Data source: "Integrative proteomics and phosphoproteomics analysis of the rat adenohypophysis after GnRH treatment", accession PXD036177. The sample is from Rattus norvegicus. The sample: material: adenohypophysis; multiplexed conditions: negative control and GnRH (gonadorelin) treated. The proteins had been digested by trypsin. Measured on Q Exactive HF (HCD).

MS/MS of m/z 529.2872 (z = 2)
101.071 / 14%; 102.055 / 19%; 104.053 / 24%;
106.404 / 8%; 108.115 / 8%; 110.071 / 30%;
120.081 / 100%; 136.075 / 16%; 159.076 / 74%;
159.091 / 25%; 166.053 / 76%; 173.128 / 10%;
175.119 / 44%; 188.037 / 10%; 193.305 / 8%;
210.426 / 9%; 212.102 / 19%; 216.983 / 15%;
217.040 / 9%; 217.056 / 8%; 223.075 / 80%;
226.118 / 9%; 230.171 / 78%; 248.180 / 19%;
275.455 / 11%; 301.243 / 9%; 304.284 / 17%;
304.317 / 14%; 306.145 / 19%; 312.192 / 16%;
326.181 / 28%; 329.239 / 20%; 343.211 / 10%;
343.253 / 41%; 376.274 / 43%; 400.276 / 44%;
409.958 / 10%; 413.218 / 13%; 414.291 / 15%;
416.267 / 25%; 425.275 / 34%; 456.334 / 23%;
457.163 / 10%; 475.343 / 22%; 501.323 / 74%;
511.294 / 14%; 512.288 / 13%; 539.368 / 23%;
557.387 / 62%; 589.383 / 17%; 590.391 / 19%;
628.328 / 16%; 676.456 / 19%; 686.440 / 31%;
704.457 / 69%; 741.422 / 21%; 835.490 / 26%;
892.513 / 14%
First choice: (+229.16)-LLTFMGM(+15.99) - 0.99
Chemical formula: C45[13C]4H81N8[15N]O12S2
Monoisotopic mass: 1056.5551 Da
Error: +4.5 ppm
Explained intensity: 49%
Species: Rattus norvegicus
Precursor neutral mass: 1056.560 Da
Peak identities: 120.081 F immonium; 223.075 y2; 230.171 whole tag; 166.053 y1; 159.076 y2-CH4SO; 704.457 b4; 557.387 b3; 343.253 b1; 686.440 b4-H2O; 835.490 b5; 104.053 M immonium; 456.334 b2; 539.368 b3-H2O; 102.055 y1-CH4SO; 676.456 a4; 892.513 b6